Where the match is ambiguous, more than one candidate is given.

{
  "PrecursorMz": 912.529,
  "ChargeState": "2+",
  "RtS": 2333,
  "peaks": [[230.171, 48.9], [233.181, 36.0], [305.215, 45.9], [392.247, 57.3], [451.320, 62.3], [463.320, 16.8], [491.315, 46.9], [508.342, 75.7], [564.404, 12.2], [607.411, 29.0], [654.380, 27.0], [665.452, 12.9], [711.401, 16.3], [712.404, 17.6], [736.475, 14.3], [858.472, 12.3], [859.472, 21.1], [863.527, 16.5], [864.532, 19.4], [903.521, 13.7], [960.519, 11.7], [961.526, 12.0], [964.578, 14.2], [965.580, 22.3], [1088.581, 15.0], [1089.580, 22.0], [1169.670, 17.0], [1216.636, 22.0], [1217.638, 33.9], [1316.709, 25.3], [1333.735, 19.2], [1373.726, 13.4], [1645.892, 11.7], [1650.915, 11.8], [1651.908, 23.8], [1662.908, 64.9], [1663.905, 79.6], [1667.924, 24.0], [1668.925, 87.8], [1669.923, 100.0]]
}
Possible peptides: {"[TMTpro]-TYAFFSHTIK[TMTpro] isolated at M+1": 0.35}
Precursor neutral mass: 1823.043 Da (M+1 peak)
Labelled peaks:
- whole tag, 305.215
- y1, 451.320
- y2, 564.404
- y3, 665.452
- parent-NH3^2, 903.521

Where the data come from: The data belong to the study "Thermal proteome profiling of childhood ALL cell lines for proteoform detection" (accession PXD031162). This one is from Homo sapiens. Peptides were generated by digestion with trypsin. Instrument = Q Exactive HF; fragmentation = HCD.